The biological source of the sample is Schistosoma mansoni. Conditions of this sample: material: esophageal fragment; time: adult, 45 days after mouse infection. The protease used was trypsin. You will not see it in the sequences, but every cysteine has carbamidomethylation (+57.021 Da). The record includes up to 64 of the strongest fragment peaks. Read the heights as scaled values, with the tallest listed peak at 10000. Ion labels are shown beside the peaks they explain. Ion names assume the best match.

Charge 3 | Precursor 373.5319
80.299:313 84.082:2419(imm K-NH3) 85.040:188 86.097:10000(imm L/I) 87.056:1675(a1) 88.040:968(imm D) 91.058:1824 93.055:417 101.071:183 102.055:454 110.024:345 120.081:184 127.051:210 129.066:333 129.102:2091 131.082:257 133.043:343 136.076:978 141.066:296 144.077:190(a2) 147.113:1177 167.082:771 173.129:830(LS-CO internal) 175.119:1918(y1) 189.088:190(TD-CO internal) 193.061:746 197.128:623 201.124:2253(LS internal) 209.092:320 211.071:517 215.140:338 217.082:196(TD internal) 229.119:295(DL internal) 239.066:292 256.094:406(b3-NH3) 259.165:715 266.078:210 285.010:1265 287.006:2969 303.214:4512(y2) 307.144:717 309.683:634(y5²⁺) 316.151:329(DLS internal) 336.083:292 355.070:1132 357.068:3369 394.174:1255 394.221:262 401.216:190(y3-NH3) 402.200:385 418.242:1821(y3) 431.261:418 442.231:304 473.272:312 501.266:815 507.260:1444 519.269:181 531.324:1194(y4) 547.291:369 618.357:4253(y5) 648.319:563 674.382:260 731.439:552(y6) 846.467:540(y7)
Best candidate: NGTDLSLDKR
Confidence: 99%
Modifications: none
Formula: C45H79N15O18
Theoretical neutral mass: 1117.5728 Da
Precursor neutral mass: 1117.574 Da
Stretches of unproven order: N1-T3
Apparently also in the isolation window: SKGEVILSCK (3+), giving y1 147.11, y2 307.14, y3 394.17, b4 402.20, b5 501.27, y4 507.26